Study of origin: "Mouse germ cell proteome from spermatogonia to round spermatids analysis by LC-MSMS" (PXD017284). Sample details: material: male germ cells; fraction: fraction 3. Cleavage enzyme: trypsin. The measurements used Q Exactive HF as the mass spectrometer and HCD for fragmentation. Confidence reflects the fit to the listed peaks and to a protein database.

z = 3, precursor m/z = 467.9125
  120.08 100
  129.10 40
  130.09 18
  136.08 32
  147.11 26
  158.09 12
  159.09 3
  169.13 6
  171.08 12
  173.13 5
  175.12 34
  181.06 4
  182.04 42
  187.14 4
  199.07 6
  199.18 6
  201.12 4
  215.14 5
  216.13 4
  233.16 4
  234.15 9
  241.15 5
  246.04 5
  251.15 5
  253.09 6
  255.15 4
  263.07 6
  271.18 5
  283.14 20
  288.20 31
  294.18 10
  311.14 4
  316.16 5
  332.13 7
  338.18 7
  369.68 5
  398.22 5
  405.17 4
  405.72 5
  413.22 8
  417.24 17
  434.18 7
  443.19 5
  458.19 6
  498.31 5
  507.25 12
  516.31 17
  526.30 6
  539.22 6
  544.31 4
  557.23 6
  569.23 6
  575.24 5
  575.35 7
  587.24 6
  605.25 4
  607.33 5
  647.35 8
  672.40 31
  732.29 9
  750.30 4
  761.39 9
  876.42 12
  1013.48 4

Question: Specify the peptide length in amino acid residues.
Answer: A total of 11 residues.

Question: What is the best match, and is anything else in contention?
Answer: KFLHDNMVEIR, near certain, 99%

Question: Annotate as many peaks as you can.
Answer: 120.08 [immonium F] | 158.09 [y1-NH3] | 175.12 [y1] | 255.15 [b4-NH3 2+] | 271.18 [y2-NH3] | 288.20 [y2] | 369.68 [b6-NH3 2+] | 398.22 [internal FLH] | 417.24 [y3] | 507.25 [y8 2+] | 516.31 [y4] | 647.35 [y5] | 761.39 [y6] | 876.42 [y7] | 1013.48 [y8]

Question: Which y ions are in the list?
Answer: y1, y2, y3, y4, y5, y6, y7 and y8.

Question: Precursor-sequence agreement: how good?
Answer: The deviation from the calculated m/z of 467.9151 is -5.5 ppm.